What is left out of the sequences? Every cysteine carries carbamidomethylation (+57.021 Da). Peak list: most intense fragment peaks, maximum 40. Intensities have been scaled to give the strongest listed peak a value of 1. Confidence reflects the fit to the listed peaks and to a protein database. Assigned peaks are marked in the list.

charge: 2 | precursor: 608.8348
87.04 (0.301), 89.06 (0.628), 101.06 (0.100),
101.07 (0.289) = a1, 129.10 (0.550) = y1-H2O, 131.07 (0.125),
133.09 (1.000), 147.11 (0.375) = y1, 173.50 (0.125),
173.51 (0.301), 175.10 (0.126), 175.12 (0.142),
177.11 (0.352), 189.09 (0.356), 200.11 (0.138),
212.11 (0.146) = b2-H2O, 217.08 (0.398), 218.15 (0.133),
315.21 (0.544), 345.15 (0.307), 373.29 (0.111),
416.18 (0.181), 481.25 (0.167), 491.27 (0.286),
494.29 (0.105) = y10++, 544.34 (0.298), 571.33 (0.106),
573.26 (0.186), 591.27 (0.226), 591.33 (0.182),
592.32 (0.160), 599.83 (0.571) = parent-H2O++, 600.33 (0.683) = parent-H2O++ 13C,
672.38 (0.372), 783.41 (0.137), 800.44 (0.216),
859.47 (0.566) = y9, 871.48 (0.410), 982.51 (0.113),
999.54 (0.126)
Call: QTKPAAATTAEK, strong
Modified residues: none; Elemental formula: C51H89N15O19; Precursor error: +7.5 ppm; Intensity explained: 28%; Cleavages seen: 3 of 11; From protein: Flavoprotein-like protein YCP4 (YCP4, P25349); Organism: Saccharomyces cerevisiae; Order not fixed by the main ion series: Q1-T2, P4-E11

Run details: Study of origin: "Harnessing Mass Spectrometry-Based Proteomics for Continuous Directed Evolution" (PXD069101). The sample material stems from Saccharomyces cerevisiae. Sample conditions: method: nano C18 LC, Orbitrap Fusion DDA, label-free. Proteins were subjected to digestion with trypsin. Fragmentation | HCD.